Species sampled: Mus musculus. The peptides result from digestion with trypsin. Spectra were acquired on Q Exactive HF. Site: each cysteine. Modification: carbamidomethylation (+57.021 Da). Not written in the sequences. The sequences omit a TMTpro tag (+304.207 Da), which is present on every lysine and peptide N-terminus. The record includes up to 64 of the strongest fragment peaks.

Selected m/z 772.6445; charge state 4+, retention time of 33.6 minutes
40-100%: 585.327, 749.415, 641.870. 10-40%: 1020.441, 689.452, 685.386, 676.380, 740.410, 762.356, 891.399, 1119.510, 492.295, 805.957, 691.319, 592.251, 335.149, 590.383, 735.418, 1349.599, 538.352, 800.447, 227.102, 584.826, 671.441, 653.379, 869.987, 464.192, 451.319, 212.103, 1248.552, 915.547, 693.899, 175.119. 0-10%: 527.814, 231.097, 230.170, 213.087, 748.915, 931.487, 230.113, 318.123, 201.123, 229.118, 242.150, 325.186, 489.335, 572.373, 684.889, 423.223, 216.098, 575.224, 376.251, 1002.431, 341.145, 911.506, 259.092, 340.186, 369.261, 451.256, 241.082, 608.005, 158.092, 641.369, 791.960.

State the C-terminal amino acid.
It is arginine (R).

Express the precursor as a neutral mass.
(m/z − 1.00728) × 4 = 3086.549 Da.

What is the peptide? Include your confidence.
KMDADLSQLQTEVEEAVQECR
Assignment confidence: 0.99
Not ruled out: none found

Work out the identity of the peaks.
158.09 y1-NH3, 175.12 y1, 201.12 int LS, 212.10 int QT-H2O, 213.09 int TE-H2O, 216.10 int SQ, 229.12 int DL, 230.11 int QT, 231.10 int TE, 241.08 int EE-H2O, 242.15 int QL, 259.09 int EE, 318.12 y2-NH3, 335.15 y2, 369.26 b1++, 464.19 y3, 492.30 b3++, 527.81 b4++, 575.22 y4-NH3, 585.33 b5++, 592.25 y4, 641.87 b6++, 676.38 b7-H2O++, 685.39 b7++, 691.32 y5, 740.41 b8-H2O++, 749.42 b8++, 762.36 y6, 805.96 b9++, 869.99 b10++, 891.40 y7, 911.51 b11-H2O++, 1002.43 y8-H2O, 1020.44 y8, 1119.51 y9, 1248.55 y10, 1349.60 y11

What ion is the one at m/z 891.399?
The peak at m/z 891.399 belongs to y7, i.e. the last 7 residues (EAVQECR), charge 1+.

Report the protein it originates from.
Myosin-7 (Myh7, Q91Z83), residues 1729 to 1749.